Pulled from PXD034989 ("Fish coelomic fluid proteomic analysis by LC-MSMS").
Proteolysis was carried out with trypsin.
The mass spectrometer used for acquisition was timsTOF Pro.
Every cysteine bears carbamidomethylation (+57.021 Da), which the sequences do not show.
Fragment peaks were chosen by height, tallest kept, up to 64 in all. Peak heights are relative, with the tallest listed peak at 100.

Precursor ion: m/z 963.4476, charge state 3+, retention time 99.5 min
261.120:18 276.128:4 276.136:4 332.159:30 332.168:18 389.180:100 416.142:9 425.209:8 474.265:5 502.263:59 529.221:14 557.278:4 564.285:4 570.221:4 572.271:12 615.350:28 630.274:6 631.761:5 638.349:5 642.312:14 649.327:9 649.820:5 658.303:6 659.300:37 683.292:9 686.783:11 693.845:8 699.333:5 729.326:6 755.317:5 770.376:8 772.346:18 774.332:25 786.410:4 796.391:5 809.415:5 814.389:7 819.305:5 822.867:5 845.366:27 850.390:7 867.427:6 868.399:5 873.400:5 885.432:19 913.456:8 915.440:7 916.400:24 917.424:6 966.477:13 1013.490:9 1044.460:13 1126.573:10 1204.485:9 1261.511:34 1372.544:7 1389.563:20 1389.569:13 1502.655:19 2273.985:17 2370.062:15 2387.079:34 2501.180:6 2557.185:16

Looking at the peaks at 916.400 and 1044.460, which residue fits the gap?
A gap of 128.060 fits glutamine (Q), residue mass 128.059.

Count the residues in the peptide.
27 residues in total.

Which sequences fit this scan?
(+42.01)-AFAGILNDADITAALQGCQAADSFDYK (firm, 99%)

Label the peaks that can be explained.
{"b2": 261.120, "b3": 332.159, "b4": 389.180, "internal-NDAD": 416.142, "y3": 425.209, "b5": 502.263, "y4": 572.271, "b6": 615.350, "y5": 659.300, "y12-NH3^2": 686.783, "y6": 774.332, "y15^2": 822.867, "y7": 845.366, "y16^2": 873.400, "y8": 916.400, "y9": 1044.460, "y10": 1204.485, "y11": 1261.511, "y12-NH3": 1372.544, "y12": 1389.569, "y13": 1502.655, "y21": 2273.985, "y22-NH3": 2370.062, "y22": 2387.079, "y24": 2557.185}